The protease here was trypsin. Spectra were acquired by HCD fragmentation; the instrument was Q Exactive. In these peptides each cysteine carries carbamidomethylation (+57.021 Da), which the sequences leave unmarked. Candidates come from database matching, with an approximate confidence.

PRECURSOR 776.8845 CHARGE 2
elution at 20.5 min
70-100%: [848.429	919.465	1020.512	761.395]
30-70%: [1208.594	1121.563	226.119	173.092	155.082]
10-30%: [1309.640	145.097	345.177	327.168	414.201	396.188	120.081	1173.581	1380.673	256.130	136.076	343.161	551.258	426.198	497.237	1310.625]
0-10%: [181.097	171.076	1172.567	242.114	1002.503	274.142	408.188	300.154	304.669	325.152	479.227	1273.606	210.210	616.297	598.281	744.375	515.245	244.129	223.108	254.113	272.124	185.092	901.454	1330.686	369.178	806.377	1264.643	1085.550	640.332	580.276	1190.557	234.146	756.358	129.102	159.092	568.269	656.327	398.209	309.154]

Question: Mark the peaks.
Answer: 223.11 -> y2 +FG, 551.26 -> y5 +RDG, 761.40 -> y7 +PL, 848.43 -> y8 +S, 919.47 -> y9 +A, 1020.51 -> y10 +T, 1121.56 -> y11 +T, 1208.59 -> y12 +S, 1309.64 -> y13 +T, 1380.67 -> y14 +A, 173.09 -> b2 +AT, 244.13 -> b3 +A, 345.18 -> b4 +T, 1002.50 -> b11, 744.38 -> y7-NH3, 901.45 -> y9-H2O, 155.08 -> b2-H2O, 226.12 -> b3-H2O, 327.17 -> b4-H2O, 414.20 -> b5-H2O, 515.25 -> b6-H2O, 616.30 -> b7-H2O, 145.10 -> a2, 185.09 -> internal SP, 256.13 -> internal ASP, 274.14 -> internal TAT, 120.08 -> F immonium

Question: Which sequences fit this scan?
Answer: ATATSTTASPLRDGFG
ID confidence: high